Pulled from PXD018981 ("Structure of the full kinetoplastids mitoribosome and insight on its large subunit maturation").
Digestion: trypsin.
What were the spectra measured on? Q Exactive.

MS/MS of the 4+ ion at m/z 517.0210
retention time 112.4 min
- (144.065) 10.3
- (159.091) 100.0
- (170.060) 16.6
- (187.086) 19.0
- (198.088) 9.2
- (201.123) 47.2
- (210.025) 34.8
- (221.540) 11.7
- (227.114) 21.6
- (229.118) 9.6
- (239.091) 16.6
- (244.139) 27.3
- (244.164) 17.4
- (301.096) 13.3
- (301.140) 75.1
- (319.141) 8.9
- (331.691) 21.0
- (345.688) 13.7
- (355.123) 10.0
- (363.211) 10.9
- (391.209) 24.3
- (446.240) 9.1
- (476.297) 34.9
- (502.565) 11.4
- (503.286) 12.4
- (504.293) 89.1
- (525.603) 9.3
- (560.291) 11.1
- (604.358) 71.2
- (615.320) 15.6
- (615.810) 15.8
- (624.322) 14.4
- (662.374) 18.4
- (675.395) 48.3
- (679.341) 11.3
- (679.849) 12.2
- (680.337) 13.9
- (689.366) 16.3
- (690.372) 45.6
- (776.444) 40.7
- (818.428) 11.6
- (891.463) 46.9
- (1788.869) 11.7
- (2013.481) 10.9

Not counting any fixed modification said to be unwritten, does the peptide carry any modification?
The answer is no.

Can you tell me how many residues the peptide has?
Residue count: 17.

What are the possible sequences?
1. SRFLWQQDIDTAGFRPK 0.99

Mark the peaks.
{"y2": 244.164, "y5": 604.358, "y6": 675.395, "y7": 776.444, "y8": 891.463, "y8^2+": 446.240, "y10^2+": 560.291, "y11^2+": 624.322, "b2": 244.139, "b3": 391.209, "b4": 504.293, "b5": 690.372, "b5^2+": 345.688, "b6": 818.428, "y11-18^2+": 615.320, "y11-17^2+": 615.810, "y12-18^2+": 679.341, "y12-17^2+": 679.849, "b2-17": 227.114, "a3": 363.211, "a4": 476.297, "a5": 662.374, "internal DI-28": 201.123, "internal DI": 229.118, "imm. W": 159.091}

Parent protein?
Uncharacterized protein (C3747_211g30, A0A2V2VUA8, Trypanosoma cruzi), residues 226 to 242 (not unique: other genes encoding it, 1).

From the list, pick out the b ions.
b2, b3, b4, b5 and b6.

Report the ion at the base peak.
Ion: imm. W. m/z: 159.091. Corresponds to the immonium ion of tryptophan.

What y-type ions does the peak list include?
y2, y5, y6, y7, y8, y10 and y11.